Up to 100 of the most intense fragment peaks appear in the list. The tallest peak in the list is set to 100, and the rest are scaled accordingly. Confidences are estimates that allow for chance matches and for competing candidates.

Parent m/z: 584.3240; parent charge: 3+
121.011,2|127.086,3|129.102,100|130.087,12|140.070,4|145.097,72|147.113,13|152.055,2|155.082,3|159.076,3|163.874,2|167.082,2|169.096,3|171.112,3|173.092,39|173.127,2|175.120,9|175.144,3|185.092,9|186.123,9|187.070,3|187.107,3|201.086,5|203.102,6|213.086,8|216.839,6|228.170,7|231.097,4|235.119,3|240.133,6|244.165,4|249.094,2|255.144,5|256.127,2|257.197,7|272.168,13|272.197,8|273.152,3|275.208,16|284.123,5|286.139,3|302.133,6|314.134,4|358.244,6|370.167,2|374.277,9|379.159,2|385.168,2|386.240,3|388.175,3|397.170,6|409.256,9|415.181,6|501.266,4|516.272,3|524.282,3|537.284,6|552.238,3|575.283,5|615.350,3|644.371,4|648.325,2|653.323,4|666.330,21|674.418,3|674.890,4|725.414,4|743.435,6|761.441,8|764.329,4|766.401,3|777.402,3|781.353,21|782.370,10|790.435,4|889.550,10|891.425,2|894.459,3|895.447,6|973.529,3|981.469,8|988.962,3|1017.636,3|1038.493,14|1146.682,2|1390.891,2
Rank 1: TAETTTEKKSNSVVKK, almost certain
Calculated mass: 1749.9472 Da
Precursor error: +1.7 ppm
Bonds covered: 11 of 15
Neutral mass: 1749.950 Da
Assignments: {"y1": 147.113, "y2": 275.208, "y3": 374.277, "y6": 674.418, "y7": 761.441, "y8": 889.550, "y9": 1017.636, "y10": 1146.682, "y12++": 674.890, "y13++": 725.414, "b2": 173.092, "b3": 302.133, "y1-H2O": 129.102, "y1-NH3": 130.087, "y2-H2O": 257.197, "y7-H2O": 743.435, "b2-H2O": 155.082, "b3-H2O": 284.123, "b4-H2O": 385.168, "a2": 145.097, "EKK internal": 386.240}

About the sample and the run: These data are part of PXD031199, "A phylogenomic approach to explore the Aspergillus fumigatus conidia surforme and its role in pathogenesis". Sample conditions: material: conidial surface peptides (trypsin shaving); medium: potato dextrose agar. Proteolysis: trypsin. The instrument was Q Exactive HF.